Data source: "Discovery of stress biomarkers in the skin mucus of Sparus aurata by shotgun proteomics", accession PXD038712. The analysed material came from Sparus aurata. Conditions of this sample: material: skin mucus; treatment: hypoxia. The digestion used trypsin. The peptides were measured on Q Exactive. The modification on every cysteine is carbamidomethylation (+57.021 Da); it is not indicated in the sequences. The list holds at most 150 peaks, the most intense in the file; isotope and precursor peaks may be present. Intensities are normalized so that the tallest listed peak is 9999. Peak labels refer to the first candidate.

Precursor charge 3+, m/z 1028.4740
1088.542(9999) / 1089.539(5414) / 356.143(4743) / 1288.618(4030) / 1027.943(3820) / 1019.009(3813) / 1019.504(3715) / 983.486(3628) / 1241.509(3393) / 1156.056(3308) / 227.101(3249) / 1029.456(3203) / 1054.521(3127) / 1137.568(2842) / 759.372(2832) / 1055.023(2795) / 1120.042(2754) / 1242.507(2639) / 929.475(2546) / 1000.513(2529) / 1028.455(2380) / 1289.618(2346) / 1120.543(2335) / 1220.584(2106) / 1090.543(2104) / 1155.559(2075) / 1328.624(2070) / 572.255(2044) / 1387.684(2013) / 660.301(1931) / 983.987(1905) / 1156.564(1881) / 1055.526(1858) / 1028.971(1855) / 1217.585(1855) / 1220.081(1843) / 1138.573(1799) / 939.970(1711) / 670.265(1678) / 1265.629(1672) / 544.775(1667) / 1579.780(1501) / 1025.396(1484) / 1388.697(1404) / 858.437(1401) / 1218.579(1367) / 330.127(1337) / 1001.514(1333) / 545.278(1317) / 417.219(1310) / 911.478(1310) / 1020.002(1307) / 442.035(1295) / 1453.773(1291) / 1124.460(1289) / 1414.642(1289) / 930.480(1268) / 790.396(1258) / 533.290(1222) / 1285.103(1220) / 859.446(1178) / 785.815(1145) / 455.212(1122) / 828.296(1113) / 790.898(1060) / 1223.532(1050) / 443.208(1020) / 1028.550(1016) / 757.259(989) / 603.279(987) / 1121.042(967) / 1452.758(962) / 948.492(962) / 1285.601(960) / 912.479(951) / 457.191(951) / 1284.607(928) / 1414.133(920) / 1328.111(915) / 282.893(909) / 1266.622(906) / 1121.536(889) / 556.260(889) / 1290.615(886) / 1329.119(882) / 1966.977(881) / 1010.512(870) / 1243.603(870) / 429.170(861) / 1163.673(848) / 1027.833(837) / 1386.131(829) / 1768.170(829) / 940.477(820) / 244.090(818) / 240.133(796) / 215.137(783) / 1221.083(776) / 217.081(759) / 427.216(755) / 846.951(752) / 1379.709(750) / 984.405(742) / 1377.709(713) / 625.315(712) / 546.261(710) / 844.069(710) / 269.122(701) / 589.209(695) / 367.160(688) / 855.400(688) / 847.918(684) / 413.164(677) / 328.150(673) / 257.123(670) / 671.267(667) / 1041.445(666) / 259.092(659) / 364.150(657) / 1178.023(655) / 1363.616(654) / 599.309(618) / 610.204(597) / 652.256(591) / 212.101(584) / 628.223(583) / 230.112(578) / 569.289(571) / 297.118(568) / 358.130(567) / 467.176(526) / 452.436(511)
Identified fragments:
AAS-H2O internal: 212.10
AAS internal: 230.11
AGD internal: 244.09
b3: 257.12
b4-NH3: 297.12
EEA internal: 330.13
y4: 417.22
b5: 429.17
y5: 546.26
y11(2+): 569.29
b7-NH3: 628.22
y6: 660.30
b8-NH3: 757.26
y7: 759.37
y15(2+): 790.40
y15(2+)+i: 790.90
b9-NH3: 828.30
y8: 858.44
y8+i: 859.45
y9: 929.48
y9+i: 930.48
y18(2+): 939.97
y18(2+)+i: 940.48
y19(2+): 983.49
y19(2+)+i: 983.99
y10: 1000.51
y10+i: 1001.51
y20(2+): 1019.01
y20(2+)+i: 1019.50
y20(2+)+2i: 1020.00
y21(2+): 1054.52
y21(2+)+i: 1055.02
y21(2+)+2i: 1055.53
y22(2+): 1120.04
y22(2+)+i: 1120.54
y22(2+)+2i: 1121.04
y22(2+)+3i: 1121.54
y11: 1137.57
y11+i: 1138.57
y23(2+): 1155.56
y23(2+)+i: 1156.06
y23(2+)+2i: 1156.56
y24(2+): 1220.08
y24(2+)+i: 1220.58
y24(2+)+2i: 1221.08
y12: 1265.63
y12+i: 1266.62
y25(2+): 1284.61
y25(2+)+i: 1285.10
y25(2+)+2i: 1285.60
y26(2+): 1328.11
y26(2+)+i: 1328.62
y26(2+)+2i: 1329.12
y28(2+): 1414.13
y28(2+)+i: 1414.64
y15: 1579.78
Ranked matches:
* ANAGDSEEAMAASALDSNIQHAAVVNEGGQR 99%
PTMs: none
Molecular formula: C123H199N41O50S
Source protein: GA binding protein transcription factor subunit beta 2a (gabpb2a, A0A671UN47)
Organism: Sparus aurata
Measured neutral mass: 3082.400 Da
Order not fixed by the main ion series: A1-A3, G4-D5, A14-D16, S17-I19, G28-R31